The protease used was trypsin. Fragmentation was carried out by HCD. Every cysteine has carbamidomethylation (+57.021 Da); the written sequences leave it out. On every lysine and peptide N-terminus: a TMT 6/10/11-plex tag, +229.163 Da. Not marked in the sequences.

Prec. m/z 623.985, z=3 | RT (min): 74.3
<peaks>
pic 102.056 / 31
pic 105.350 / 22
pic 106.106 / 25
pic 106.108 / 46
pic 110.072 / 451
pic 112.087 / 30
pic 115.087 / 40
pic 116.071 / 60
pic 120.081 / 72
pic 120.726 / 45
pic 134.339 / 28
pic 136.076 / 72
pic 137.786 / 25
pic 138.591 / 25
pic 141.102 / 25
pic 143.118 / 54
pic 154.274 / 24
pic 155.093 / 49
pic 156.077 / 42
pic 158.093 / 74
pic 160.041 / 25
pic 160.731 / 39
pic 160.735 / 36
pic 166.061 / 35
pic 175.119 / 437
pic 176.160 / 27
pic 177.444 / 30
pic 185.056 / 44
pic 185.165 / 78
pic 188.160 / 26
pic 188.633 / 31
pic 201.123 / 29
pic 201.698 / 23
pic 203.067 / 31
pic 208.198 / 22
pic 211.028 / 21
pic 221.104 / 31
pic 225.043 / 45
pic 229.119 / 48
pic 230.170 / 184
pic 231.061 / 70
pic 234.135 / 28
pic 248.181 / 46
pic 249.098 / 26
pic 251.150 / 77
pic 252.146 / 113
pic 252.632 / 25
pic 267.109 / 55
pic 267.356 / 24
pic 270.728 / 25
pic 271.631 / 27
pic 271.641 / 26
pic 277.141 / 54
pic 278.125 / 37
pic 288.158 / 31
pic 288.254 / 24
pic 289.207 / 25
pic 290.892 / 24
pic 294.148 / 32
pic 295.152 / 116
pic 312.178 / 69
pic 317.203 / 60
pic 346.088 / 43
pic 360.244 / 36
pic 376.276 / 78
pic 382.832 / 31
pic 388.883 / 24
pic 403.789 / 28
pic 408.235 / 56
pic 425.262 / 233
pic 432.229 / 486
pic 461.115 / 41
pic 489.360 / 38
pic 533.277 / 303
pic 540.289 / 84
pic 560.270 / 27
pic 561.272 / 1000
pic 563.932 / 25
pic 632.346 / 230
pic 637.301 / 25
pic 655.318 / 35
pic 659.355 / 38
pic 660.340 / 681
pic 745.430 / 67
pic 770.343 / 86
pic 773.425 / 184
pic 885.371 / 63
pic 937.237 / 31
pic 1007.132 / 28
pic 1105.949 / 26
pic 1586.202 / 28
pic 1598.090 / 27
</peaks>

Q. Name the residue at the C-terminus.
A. R, that is, arginine.

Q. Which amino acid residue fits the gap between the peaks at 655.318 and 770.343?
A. The difference is 115.025, which corresponds to aspartate (D), residue mass 115.027.

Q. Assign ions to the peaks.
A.
  175.119 y1 +R
  312.178 y2 +H
  425.262 y3 +L
  540.289 y4 +D
  655.318 y5 +D
  770.343 y6 +D
  885.371 y7 +D
  317.203 b1 +S
  432.229 b2 +D
  561.272 b3 +E
  660.340 b4 +V
  773.425 b5 +I
  158.093 y1-17
  295.152 y2-17
  408.235 y3-17
  637.301 y5-18
  289.207 a1
  533.277 a3
  632.346 a4
  745.430 a5
  201.123 EV-28 internal
  203.067 DD-28 internal
  229.119 EV internal
  231.061 DD internal
  251.150 LH internal
  346.088 DDD internal
  461.115 DDDD internal
  102.056 imm(E)
  110.072 imm(H)
  112.087 imm(R-17)
  230.170 cleaved tag

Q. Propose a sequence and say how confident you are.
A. SDEVIVIDDDDLHR
How sure: 0.99

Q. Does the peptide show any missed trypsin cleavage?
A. Missed sites: 0.

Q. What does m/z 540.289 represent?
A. At m/z 540.289: y4, corresponding to the last 4 residues (DLHR), charge 1+.